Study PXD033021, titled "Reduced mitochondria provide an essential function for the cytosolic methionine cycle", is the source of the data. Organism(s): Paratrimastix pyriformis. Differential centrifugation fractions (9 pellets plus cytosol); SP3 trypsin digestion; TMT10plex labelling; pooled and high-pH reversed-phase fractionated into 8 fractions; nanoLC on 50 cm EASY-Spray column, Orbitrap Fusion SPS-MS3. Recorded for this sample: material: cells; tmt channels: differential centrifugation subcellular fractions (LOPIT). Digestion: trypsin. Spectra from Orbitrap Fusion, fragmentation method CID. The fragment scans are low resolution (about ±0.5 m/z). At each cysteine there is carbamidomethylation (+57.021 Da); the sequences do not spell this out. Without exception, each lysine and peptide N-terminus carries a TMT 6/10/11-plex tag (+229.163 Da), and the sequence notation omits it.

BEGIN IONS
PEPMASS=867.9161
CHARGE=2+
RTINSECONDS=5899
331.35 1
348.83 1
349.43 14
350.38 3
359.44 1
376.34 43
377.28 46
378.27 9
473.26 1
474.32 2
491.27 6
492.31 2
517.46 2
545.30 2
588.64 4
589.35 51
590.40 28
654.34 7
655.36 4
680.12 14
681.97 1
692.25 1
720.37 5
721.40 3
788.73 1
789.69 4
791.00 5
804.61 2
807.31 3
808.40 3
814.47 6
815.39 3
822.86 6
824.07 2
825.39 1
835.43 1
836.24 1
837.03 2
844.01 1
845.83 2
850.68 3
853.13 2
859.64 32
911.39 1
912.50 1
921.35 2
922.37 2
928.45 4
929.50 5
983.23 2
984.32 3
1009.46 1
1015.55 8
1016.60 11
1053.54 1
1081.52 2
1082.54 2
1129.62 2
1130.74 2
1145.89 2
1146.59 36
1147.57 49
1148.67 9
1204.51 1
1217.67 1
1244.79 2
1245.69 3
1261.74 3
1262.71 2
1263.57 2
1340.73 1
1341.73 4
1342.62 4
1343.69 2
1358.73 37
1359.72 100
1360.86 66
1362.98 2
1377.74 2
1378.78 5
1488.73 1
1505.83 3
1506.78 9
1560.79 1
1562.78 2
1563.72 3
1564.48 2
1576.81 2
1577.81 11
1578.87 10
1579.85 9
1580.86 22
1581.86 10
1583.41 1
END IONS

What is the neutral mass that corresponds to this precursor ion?
It comes to 1733.818 Da, via (m/z − 1.00728) × 2.

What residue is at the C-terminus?
Lysine (K).

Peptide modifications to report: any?
No modifications to list.

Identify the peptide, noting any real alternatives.
FPDMSNCYDK
Confidence: 99%

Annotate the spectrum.
349.43  a1+
376.34  y1+
377.28  b1+
378.27  b1+ isotope
491.27  y2+
492.31  y2+ isotope
589.35  b3+
654.34  y3+
655.36  y3+ isotope
680.12  y9++
720.37  b4+
721.40  b4+ isotope
807.31  b5+
814.47  y4+
815.39  y4+ isotope
921.35  b6+
928.45  y5+
1015.55  y6+
1081.52  b7+
1129.62  y7-NH3+
1146.59  y7+
1261.74  y8+
1262.71  y8+ isotope
1358.73  y9+
1359.72  b9+
1360.86  b9+ isotope

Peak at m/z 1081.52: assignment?
The peak at m/z 1081.52 belongs to b7+, i.e. the first 7 residues (FPDMSNC), charge 1+.

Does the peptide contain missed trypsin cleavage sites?
None present.

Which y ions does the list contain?
y1, y2, y3, y4, y5, y6, y7, y8 and y9.